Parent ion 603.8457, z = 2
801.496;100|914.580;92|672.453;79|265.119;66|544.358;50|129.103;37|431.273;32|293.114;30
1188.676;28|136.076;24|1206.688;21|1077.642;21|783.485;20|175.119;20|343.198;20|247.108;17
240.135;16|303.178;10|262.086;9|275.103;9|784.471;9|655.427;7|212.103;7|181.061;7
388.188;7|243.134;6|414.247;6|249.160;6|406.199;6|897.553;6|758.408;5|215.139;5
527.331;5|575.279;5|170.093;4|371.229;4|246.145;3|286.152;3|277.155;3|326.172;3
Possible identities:
- EYLEKIKQR (0.99)
Mods: none | Formula: C54H91N15O16 | Theoretical neutral mass: 1205.6768 Da | Error: +0.0 ppm | Bonds covered: 8 of 8 | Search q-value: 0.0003 | From protein: Histone deacetylase 1 (HDAC1, Q13547) | Residues: 357-365 | Protein's organism: Homo sapiens | Measured neutral mass: 1205.677 Da | Order taken from the database: none
Assigned peaks:
- 175.12: y1
- 303.18: y2
- 431.27: y3
- 544.36: y4
- 672.45: y5
- 801.50: y6
- 914.58: y7
- 1077.64: y8
- 293.11: b2
- 406.20: b3
- 286.15: y2-NH3
- 414.25: y3-NH3
- 527.33: y4-NH3
- 655.43: y5-NH3
- 783.49: y6-H2O
- 784.47: y6-NH3
- 897.55: y7-NH3
- 275.10: b2-H2O
- 388.19: b3-H2O
- 758.41: b6-H2O
- 265.12: a2
- 1206.69: parent
- 215.14: LE-CO internal
- 243.13: LE internal
- 249.16: YL-CO internal
- 277.16: YL internal
- 371.23: LEK internal
- 136.08: imm. Y

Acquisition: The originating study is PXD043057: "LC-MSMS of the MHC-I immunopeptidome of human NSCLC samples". Sample from Homo sapiens. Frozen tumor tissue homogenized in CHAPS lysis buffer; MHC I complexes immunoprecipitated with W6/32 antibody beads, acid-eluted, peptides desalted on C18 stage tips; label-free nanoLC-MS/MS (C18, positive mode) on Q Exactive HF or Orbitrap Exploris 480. Recorded for this sample: material: lung tumor tissue; clinical group: non-small cell lung carcinoma; extract: MHC class I immunoprecipitation (W6/32), eluted peptides. No enzymatic digestion preceded the measurement of these peptides.